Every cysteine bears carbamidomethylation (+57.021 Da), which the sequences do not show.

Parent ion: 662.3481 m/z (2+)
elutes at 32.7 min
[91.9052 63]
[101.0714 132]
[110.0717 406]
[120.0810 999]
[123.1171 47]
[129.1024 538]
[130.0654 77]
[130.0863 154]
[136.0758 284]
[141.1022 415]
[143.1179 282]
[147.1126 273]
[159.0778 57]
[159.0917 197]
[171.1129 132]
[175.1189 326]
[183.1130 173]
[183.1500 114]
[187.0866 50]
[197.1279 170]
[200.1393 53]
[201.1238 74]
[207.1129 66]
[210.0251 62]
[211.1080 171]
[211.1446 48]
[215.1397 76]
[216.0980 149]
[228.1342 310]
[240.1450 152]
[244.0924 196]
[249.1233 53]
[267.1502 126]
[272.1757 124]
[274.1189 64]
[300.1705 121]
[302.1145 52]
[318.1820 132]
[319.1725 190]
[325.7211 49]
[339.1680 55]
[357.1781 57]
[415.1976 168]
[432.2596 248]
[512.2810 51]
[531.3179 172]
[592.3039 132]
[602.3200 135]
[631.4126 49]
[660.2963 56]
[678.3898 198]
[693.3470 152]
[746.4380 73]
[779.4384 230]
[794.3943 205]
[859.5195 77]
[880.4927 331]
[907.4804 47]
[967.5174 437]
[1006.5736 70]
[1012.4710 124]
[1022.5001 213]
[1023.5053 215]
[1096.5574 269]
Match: LNESTTFVLGSR
Posterior probability: 99%
Elemental formula: C57H94N16O20; Theoretical neutral mass: 1322.6830 Da; Error: -1.0 ppm; Cleavages seen: 9 of 11; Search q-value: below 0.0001
Fragment annotation: y1 = 175.1189, y3 = 319.1725, y4 = 432.2596, y5 = 531.3179, y6 = 678.3898, y7 = 779.4384, y8 = 880.4927, y9 = 967.5174, y10 = 1096.5574, b2 = 228.1342, b3 = 357.1781, b2-NH3 = 211.1080, b3-H2O = 339.1680, a2 = 200.1393, imm(F) = 120.0810

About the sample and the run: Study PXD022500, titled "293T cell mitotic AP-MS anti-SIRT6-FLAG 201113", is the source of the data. Derived from Homo sapiens. The sample: strain: HEK293T; material: cells; treatment: paclitaxel (mitotic arrest); time: mitosis; medium: DMEM with 10% fetal bovine serum; extract: anti-FLAG immunoprecipitation, in-gel digest. Protein cleavage by trypsin. The measurements used Q Exactive HF as the mass spectrometer and HCD for fragmentation.